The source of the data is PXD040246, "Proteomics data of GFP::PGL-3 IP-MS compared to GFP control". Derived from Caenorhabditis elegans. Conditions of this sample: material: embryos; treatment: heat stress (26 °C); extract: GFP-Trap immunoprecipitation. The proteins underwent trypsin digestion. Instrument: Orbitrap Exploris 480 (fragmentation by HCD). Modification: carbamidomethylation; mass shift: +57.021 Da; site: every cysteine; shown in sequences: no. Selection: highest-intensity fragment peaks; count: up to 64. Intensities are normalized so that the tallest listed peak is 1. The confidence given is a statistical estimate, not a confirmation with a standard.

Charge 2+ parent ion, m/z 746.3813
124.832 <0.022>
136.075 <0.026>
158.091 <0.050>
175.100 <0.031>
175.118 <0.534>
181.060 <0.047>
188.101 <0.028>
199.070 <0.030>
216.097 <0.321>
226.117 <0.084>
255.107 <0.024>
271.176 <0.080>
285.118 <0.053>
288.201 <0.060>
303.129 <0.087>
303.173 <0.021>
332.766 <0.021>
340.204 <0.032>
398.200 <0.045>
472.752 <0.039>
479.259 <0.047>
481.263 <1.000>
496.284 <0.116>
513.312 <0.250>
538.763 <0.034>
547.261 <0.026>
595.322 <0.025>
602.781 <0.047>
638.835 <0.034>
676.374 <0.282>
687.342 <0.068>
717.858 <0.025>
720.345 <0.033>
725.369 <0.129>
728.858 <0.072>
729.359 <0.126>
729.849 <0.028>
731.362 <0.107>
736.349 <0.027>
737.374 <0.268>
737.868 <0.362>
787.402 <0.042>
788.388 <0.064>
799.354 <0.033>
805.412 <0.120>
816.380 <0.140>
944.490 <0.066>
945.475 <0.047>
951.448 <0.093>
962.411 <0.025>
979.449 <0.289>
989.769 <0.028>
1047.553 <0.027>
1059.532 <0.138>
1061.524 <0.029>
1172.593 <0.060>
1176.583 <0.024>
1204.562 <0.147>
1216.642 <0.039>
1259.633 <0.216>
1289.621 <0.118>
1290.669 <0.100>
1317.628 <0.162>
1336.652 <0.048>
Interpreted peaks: y1 at 175.118, y2 at 288.201, y4 at 513.312, y5 at 676.374, y6 at 805.412, y7^2+ at 481.263, y9^2+ at 595.322, y10^2+ at 638.835, b2 at 216.097, b3 at 303.129, b6 at 687.342, b7 at 816.380, b8 at 979.449, b10 at 1204.562, b10^2+ at 602.781, b11 at 1317.628, y1-NH3 at 158.091, y2-NH3 at 271.176, y4-NH3 at 496.284, y6-H2O at 787.402, y6-NH3 at 788.388, y7-NH3 at 944.490, y7-NH3^2+ at 472.752, y9-NH3 at 1172.593, y10-NH3 at 1259.633, b2-NH3 at 199.070, b3-H2O at 285.118, b4-H2O at 398.200, b7-NH3 at 799.354, b8-NH3 at 962.411, a2 at 188.101, a8 at 951.448, prec-H2O^2+ at 737.374, prec-NH3^2+ at 737.868, internal-PQ at 226.117, immonium Y at 136.075
Top hit: SQSLDREYPQIR
Probability correct: 0.99
Molecular formula: C63H102N20O22; Calculated mass: 1490.7478 Da; Error: +0.2 ppm; Cleavages seen: 8 of 11; Taxon: Caenorhabditis elegans; Observed mass: 1490.748 Da; Stretches of unproven order: S1-Q2, L4-D5, P9-Q10